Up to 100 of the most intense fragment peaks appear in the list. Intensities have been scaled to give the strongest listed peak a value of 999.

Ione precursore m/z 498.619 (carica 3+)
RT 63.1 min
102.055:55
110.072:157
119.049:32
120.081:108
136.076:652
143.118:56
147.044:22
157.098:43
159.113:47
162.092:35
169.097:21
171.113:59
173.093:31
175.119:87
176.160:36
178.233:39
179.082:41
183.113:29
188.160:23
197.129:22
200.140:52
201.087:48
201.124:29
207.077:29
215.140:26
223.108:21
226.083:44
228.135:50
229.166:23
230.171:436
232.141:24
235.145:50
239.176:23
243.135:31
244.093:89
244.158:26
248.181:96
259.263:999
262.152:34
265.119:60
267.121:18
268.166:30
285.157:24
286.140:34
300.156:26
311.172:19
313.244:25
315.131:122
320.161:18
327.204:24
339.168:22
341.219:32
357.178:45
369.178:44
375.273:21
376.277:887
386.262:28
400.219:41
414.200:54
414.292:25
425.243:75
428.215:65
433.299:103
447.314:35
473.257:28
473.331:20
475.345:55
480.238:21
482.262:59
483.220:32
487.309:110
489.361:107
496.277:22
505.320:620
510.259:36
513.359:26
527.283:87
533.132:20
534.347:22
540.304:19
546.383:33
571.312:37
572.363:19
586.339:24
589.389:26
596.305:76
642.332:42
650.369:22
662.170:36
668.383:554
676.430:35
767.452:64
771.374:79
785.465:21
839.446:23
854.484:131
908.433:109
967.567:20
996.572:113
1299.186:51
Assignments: {"y(1)": 376.277, "y(2)": 505.320, "y(3)": 668.383, "y(4)": 767.452, "y(5)": 854.484, "y(6)": 967.567, "b(2)": 171.113, "b(3)": 300.156, "b(4)": 414.200, "b(5)": 527.283, "y(2)-H2O": 487.309, "y(2)-H2O(2+)": 244.158, "y(3)-H2O": 650.369, "b(5)-NH3": 510.259, "a(2)": 143.118, "int(AE-CO)": 173.093, "int(LS-H2O)": 183.113, "int(NL-CO)": 200.140, "int(AE)": 201.087, "int(LS)": 201.124, "int(EN-H2O)": 226.083, "int(NL)": 228.135, "int(EN)": 244.093, "int(AEN)": 315.131, "int(ENL-H2O)": 339.168, "int(NLL)": 341.219, "int(ENL)": 357.178, "int(AENL)": 428.215, "immonium E": 102.055, "immonium Y": 136.076, "whole tag": 230.171}
Best hit: VAENLLSVYEK(+229.16)
Probability: 99%
PTMs: a TMT 6/10/11-plex tag on K11 | Formula: C65[13C]4H113N14[15N]O21 | Monoisotopic mass: 1492.8340 Da | Explained intensity: 54% | Cleavages seen: 9 of 10 | Source protein: Spore coat protein SA (cotSA, P46915) | Location: 365-375 | Taxon: Bacillus subtilis | Measured neutral mass: 1492.835 Da | Residues whose order the peaks leave open: V1-A2

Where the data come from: The sample was sourced from Bacillus subtilis PY79. Experimental condition: strain: PY79; material: mature spores; extract: high pH reversed-phase peptide fraction; fraction: 2. The digesting enzyme was trypsin. Analysis was carried out on Orbitrap Fusion.